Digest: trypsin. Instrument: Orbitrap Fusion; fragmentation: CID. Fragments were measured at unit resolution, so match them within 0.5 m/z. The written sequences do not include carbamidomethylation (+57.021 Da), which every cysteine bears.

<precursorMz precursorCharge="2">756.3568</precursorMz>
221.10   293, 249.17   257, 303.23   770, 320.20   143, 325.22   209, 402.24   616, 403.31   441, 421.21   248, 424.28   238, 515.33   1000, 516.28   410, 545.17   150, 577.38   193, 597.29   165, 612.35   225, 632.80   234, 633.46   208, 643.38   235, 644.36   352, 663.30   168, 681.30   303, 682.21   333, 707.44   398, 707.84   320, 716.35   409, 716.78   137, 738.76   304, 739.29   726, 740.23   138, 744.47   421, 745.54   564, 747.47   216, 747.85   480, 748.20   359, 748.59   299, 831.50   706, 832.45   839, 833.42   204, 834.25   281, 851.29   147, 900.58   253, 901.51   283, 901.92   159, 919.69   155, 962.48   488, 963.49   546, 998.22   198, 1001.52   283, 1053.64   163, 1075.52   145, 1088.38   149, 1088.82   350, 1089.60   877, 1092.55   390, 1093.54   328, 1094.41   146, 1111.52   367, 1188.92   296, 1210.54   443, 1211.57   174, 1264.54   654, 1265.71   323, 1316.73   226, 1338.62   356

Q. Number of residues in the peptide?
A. Its length is 13 residues.

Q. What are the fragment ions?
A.
y2 +QR	303.23
y3 +V	402.24
y4 +L	515.33
y5 +Q	643.38
y6 +T	744.47
y7 +S	831.50
y8 +M	962.48
b2 +TF	249.17
b4 +GD	421.21
b6 +EM	681.30
b6-H2O	663.30
b8-H2O	851.29
a2	221.10
prec-H2O(2+)	747.47
y4 isotope	516.28

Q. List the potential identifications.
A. TFGDEMSTQLVQR, probability 0.99

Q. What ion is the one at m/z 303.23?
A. The ion y2 accounts for m/z 303.23: the last 2 residues (QR), charge 1+.

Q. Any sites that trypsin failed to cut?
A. The peptide contains none.